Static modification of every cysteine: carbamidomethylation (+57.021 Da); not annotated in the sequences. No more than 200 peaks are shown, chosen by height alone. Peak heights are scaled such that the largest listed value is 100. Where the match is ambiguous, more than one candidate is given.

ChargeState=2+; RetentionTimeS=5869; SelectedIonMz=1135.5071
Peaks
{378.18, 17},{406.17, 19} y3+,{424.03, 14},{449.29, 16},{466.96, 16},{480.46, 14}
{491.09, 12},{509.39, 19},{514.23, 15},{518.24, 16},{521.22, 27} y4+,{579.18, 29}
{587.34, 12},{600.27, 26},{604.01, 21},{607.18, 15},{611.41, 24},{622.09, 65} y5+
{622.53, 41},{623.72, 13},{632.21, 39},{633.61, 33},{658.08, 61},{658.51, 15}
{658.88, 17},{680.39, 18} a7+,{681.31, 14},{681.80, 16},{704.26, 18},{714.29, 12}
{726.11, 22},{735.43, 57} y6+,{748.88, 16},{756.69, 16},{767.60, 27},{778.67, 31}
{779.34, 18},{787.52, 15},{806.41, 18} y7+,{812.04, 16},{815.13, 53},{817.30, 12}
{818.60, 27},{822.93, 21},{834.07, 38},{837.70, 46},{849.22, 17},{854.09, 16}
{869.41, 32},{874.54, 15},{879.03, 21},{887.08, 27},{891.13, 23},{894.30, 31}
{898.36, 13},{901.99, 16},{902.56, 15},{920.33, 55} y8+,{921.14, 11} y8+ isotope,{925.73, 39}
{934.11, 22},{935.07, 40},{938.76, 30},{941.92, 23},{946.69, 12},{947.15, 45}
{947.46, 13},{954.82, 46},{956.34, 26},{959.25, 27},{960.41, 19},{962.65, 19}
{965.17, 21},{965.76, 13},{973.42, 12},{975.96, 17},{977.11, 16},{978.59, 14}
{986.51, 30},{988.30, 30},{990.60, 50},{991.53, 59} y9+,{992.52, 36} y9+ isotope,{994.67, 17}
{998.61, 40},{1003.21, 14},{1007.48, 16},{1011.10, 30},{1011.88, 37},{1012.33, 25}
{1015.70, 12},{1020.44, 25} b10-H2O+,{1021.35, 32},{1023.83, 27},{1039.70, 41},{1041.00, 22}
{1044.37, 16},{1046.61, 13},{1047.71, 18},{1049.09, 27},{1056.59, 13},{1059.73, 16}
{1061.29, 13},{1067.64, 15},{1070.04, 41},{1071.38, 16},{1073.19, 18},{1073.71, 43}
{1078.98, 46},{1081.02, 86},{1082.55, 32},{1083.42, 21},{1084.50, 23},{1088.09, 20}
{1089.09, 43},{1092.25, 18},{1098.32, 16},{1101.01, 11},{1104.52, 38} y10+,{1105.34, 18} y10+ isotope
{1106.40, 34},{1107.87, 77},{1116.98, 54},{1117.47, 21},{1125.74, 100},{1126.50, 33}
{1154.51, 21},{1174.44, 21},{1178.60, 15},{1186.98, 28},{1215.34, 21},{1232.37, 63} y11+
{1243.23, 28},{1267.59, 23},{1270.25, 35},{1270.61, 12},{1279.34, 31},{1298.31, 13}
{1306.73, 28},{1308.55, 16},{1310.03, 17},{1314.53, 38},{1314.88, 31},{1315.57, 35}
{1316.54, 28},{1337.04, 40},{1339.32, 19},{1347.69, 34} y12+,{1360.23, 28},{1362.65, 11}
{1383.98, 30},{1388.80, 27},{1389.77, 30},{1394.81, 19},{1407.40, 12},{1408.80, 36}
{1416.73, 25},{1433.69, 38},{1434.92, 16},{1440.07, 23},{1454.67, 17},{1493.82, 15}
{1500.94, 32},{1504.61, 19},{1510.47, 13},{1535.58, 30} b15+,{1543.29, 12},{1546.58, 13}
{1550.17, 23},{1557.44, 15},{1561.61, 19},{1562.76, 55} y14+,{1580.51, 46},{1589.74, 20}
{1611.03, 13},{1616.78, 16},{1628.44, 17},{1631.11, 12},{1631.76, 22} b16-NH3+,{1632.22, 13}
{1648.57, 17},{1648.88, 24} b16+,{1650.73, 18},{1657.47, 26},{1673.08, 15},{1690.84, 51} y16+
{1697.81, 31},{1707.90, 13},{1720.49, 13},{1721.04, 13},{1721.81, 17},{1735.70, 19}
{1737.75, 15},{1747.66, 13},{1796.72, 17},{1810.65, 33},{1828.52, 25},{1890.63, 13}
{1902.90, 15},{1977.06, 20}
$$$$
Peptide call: YMGLDGAQSDQLANAITDCAR
Conf.: firm
PTMs: only the fixed ones
Chemical formula: C92H148N28O35S2
Mass error: -4.7 ppm
Matched intensity: 14%
Cleavages seen: 12 of 20
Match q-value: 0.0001
Protein: Uncharacterized protein (AB1Y20_010262, A0AB34K8E2)
Location: 490-510
Observed mass: 2269.000 Da

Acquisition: The sample comes from Prymnesium parvum. The sample was digested using trypsin. Run on Orbitrap Fusion, fragmented with CID. Expect fragment mass errors of up to 0.5 m/z.